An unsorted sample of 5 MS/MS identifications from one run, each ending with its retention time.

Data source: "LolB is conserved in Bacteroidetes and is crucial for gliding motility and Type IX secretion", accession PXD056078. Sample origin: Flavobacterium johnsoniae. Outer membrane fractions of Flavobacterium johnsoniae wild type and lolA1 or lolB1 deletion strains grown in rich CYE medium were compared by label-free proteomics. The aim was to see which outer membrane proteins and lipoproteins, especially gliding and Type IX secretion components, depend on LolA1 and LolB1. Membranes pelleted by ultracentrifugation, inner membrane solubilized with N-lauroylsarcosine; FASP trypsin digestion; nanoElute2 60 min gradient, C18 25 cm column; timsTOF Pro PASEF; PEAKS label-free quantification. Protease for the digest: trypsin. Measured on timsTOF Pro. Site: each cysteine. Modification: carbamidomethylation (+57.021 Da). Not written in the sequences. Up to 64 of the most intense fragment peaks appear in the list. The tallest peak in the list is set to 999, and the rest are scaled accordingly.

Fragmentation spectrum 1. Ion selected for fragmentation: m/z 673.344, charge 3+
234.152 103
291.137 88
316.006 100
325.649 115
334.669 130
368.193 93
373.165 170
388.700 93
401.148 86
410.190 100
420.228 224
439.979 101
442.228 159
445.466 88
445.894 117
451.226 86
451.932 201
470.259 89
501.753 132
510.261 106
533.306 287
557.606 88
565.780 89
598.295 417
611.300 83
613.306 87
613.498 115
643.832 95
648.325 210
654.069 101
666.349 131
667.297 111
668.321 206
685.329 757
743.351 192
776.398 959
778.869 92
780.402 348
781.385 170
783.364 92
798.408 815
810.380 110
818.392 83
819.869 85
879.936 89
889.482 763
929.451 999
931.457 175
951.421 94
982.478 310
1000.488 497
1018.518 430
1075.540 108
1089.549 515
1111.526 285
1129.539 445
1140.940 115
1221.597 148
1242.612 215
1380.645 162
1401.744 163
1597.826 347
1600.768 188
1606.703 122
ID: SREPQSIMAEIQDLWSK
Assignment confidence: 99%
Assignments: b5-NH3(2+) = 291.137, y6(2+) = 388.700, y3 = 420.228, int AEIQ = 442.228, int IQDL = 470.259, y4 = 533.306, b5 = 598.295, b11-NH3(2+) = 613.306, y5 = 648.325, b6 = 685.329, b13(2+) = 743.351, y6 = 776.398, b7-H2O = 780.402, b7-NH3 = 781.385, b7 = 798.408, y7 = 889.482, b8 = 929.451, b9-H2O = 982.478, b9 = 1000.488, y8 = 1018.518, y9 = 1089.549, b10-H2O = 1111.526, b10 = 1129.539, b11 = 1242.612
Retention time: 53.4 min

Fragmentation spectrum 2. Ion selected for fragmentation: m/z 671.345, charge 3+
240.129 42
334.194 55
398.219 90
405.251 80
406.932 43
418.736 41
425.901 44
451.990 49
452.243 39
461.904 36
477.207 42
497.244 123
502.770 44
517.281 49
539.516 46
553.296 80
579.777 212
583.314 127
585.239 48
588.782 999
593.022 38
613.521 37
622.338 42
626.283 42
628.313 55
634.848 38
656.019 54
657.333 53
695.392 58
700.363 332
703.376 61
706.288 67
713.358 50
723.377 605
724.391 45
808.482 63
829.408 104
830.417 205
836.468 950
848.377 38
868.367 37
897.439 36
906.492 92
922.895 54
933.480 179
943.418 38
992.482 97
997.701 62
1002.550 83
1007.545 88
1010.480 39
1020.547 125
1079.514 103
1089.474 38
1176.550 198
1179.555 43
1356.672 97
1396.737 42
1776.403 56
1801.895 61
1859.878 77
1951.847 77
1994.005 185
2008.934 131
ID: IFHPDLLPSYEFTFASK
Assignment confidence: 99%
Assignments: b3 = 398.219, b7(2+) = 418.736, y4 = 452.243, y5 = 553.296, y10-H2O(2+) = 579.777, b10-H2O(2+) = 583.314, y10(2+) = 588.782, y6 = 700.363, b6 = 723.377, y7 = 829.408, b7 = 836.468, y8 = 992.482, b9-H2O = 1002.550, b9 = 1020.547, y9 = 1079.514, y10 = 1176.550
Retention time: 48.7 min

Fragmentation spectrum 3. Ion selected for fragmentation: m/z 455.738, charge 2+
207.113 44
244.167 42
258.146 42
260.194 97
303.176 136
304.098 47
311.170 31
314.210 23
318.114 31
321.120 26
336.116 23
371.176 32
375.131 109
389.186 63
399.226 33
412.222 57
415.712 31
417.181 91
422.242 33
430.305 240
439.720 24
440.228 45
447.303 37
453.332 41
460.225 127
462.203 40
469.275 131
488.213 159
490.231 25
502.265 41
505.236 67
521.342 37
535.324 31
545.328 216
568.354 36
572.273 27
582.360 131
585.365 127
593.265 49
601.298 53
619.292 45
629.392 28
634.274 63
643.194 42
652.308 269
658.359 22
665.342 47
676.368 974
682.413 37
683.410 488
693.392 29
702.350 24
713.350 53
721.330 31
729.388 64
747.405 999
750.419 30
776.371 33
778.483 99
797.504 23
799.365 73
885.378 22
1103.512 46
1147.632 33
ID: YAMDGIIK
Assignment confidence: 99%
Assignments: a2 = 207.113, y2 = 260.194, int MDG = 304.098, int AMDG = 375.131, int DGII = 399.226, int MDGI = 417.181, y4 = 430.305, y5 = 545.328, y6-H2O = 658.359, y6 = 676.368, y7-H2O = 729.388, y7 = 747.405
Retention time: 30.7 min

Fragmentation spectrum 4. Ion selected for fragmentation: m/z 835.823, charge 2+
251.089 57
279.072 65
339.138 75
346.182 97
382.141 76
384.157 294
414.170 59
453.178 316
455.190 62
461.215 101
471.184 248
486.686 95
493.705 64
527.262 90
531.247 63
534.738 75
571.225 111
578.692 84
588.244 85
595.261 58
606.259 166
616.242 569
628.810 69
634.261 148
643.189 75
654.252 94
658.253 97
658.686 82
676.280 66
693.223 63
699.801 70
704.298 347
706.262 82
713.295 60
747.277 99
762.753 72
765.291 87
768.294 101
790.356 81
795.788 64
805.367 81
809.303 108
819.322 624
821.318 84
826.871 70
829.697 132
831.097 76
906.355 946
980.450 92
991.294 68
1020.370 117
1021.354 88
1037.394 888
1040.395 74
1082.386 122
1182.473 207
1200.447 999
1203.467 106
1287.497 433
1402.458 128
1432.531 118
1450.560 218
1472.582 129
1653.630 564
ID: GYYSYMSDNEDGNR
Assignment confidence: 99%
Assignments: y3 = 346.182, int SYM = 382.141, b3 = 384.157, b4-H2O = 453.178, y4 = 461.215, b4 = 471.184, a5 = 606.259, b5-H2O = 616.242, b5 = 634.261, y6 = 704.298, b6-H2O = 747.277, b6 = 765.291, y7 = 819.322, y8 = 906.355, y9-NH3 = 1020.370, y9 = 1037.394, y10 = 1200.447, y11 = 1287.497, y12-H2O = 1432.531, y12 = 1450.560
Retention time: 23.1 min

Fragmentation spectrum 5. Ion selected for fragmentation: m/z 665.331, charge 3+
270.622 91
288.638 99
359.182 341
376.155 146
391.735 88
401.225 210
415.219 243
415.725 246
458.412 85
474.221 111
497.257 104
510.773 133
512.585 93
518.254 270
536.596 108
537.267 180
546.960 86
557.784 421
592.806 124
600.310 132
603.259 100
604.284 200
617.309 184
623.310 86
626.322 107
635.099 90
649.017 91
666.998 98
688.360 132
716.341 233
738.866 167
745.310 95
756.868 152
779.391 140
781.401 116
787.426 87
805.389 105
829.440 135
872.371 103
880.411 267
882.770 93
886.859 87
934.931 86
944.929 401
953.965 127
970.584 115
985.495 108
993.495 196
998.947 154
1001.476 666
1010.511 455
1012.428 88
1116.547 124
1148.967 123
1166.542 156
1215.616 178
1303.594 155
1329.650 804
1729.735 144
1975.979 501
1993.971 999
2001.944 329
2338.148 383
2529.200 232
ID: HQAHEIIGDLTNFQDQK
Assignment confidence: 99%
Assignments: b7(2+) = 415.219, b4 = 474.221, y8(2+) = 497.257, y4 = 518.254, b10(2+) = 557.784, b5 = 603.259, b6 = 716.341, b13(2+) = 738.866, b7 = 829.440, y7 = 880.411, y8 = 993.495, b9 = 1001.476, b11 = 1215.616, b12 = 1329.650, parent = 1993.971
Retention time: 31.9 min